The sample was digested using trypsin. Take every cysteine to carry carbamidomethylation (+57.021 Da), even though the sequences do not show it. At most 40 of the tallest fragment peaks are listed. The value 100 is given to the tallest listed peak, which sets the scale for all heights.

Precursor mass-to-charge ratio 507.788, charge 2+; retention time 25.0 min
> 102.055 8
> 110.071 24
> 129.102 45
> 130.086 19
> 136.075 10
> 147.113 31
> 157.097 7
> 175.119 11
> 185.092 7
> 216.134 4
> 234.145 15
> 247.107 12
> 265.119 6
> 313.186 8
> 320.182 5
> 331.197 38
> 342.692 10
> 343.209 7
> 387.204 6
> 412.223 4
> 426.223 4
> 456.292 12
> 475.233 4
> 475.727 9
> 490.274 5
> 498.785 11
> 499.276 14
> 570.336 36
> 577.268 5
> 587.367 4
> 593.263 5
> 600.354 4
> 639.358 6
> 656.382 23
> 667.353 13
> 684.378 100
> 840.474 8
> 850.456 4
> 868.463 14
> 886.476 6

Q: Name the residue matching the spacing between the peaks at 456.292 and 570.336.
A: Delta = 114.044; match: asparagine (N) (residue mass 114.043).

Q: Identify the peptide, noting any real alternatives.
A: RSVLNNPSK
How sure: 99%
Also possible: -

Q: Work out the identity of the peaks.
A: 147.113 y1 | 234.145 y2 | 331.197 y3 | 343.209 b3 | 456.292 b4 | 570.336 b5 | 684.378 b6 | 342.692 b6 2+ | 868.463 b8 | 129.102 y1-H2O | 130.086 y1-NH3 | 216.134 y2-H2O | 313.186 y3-H2O | 667.353 b6-NH3 | 850.456 b8-H2O | 426.223 b8-NH3 2+ | 656.382 a6 | 498.785 precursor-H2O 2+ | 499.276 precursor-NH3 2+ | 157.097 int PS-CO | 185.092 int PS

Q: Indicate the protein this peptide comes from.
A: Voltage-dependent L-type calcium channel subunit beta-1 (Cacnb1, Q8R3Z5), residues 278 to 286; the same sequence is also encoded elsewhere (other genes: 2).

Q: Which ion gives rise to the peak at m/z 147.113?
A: The m/z 147.113 peak is y1, meaning the last residue (K), charge 1+.

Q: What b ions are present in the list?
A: b3, b4, b5, b6 and b8.

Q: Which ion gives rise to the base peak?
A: Ion b6 is the peak at m/z 684.378: the first 6 residues (RSVLNN), charge 1+.